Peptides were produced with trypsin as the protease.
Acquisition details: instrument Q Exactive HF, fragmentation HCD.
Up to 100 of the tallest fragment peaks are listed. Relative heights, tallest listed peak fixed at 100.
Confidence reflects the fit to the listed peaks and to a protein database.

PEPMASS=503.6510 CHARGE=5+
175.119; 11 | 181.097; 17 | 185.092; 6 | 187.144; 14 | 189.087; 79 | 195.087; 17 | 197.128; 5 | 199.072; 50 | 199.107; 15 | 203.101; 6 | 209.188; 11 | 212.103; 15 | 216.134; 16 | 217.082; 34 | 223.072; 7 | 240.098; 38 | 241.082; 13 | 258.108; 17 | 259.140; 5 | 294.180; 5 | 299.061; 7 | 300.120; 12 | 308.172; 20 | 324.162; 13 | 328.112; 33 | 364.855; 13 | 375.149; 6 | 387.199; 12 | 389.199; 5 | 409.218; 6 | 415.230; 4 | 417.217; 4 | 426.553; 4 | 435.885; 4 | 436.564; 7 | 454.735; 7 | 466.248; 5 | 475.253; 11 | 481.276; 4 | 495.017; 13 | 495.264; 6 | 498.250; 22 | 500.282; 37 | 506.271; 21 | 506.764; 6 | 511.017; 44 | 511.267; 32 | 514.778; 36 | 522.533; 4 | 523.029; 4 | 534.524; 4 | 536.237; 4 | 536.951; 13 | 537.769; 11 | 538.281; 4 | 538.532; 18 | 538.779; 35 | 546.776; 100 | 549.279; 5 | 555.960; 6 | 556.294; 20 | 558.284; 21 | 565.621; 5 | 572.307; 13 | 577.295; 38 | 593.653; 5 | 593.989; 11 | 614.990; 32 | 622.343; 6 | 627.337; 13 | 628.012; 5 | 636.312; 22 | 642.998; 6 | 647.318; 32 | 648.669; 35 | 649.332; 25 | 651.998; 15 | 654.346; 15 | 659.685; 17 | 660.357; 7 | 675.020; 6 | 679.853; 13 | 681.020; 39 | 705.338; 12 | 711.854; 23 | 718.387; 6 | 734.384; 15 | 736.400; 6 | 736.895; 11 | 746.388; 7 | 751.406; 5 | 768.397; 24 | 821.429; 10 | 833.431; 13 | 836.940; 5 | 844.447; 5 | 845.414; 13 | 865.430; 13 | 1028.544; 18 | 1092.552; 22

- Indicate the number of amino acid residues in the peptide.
  22 residues in total.

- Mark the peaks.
  175.119 is y1; 181.097 is int(PT-H2O); 185.092 is int(PS); 189.087 is a2; 195.087 is int(GH); 199.072 is b2-H2O; 199.107 is int(PT); 216.134 is int(SK); 217.082 is b2; 240.098 is int(EQ-H2O); 258.108 is int(EQ); 308.172 is int(LGH); 328.112 is b3-H2O; 364.855 is y9 3+; 387.199 is int(K(cam)SN); 409.218 is int(TLGH); 436.564 is y11 3+; 454.735 is y7 2+; 466.248 is y8-CH4SO 2+; 498.250 is y8 2+; 506.271 is int(PTLGH); 537.769 is b10-H2O 2+; 546.776 is b10 2+; 549.279 is y4; 558.284 is y14 3+; 577.295 is y15 3+; 614.990 is y16 3+; 622.343 is y11-CH4SO 2+; 636.312 is y5; 648.669 is y17 3+; 654.346 is y11 2+; 681.020 is y18 3+; 711.854 is b13 2+; 736.400 is y13-CH4SO 2+; 768.397 is y13 2+; 821.429 is y6; 836.940 is y14 2+; 865.430 is y15 2+; 1028.544 is y9-CH4SO; 1092.552 is b10

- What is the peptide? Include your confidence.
  DTEQPTLGHLDSKPSSK(cam)SNM(ox)IR
Assignment confidence: probable